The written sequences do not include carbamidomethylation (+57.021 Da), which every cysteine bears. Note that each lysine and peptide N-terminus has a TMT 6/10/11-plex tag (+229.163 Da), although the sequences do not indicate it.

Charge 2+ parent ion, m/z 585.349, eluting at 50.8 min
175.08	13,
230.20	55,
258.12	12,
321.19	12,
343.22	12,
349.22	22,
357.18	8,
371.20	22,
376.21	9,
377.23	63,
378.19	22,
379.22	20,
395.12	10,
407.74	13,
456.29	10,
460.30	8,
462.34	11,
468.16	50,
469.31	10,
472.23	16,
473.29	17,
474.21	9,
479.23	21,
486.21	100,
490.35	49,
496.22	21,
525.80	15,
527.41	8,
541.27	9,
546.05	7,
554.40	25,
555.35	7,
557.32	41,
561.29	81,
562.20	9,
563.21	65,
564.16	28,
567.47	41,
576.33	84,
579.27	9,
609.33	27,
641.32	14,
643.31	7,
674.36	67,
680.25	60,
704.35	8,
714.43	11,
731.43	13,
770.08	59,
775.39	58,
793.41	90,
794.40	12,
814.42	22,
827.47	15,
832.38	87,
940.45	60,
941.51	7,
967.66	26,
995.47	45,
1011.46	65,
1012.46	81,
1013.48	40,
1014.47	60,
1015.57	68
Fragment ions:
175.08	y1+
395.12	y3+
496.22	y4+
609.33	y5+
680.25	y6+
793.41	y7+
377.23	b1+
490.35	b2+
561.29	b3+
674.36	b4+
775.39	b5+
832.38	b6+
995.47	b7+
472.23	b2-H2O+
814.42	b6-H2O+
349.22	a1+
462.34	a2+
576.33	precursor-H2O++
378.19	b1+ 13C
562.20	b3+ 13C
794.40	y7+ 13C
ID: FLALTGYR
Confidence in the match: confident
Lower-ranked matches: nothing close
Chemical formula: C53[13C]4H89N12[15N]O13 | Monoisotopic mass: 1168.6807 Da | Matched intensity: 42% | Bonds covered: 7 of 7 | Source protein: 3-hydroxyisobutyryl-CoA hydrolase, mitochondrial (Hibch, Q8QZS1) | Precursor neutral mass: 1168.683 Da | Stretches of unproven order: none

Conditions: The sample was taken from Mus musculus. Liver lysed in urea/EPPS, reduced, alkylated, Lys-C/trypsin digested, TMT11plex labelled with pooled reference channel, basic pH reversed-phase fractionation (12 of 24 fractions), nanoLC on Accucore C18, Orbitrap Fusion Lumos SPS-MS3. Recorded for this sample: material: liver; strain: Collaborative Cross inbred strains (mixed); mixed: 10 Collaborative Cross mice of both sexes plus pooled reference channel. Cleaved with trypsin. Instrument: Orbitrap Fusion Lumos (fragmentation by CID). The fragment scans are low resolution (about ±0.5 m/z).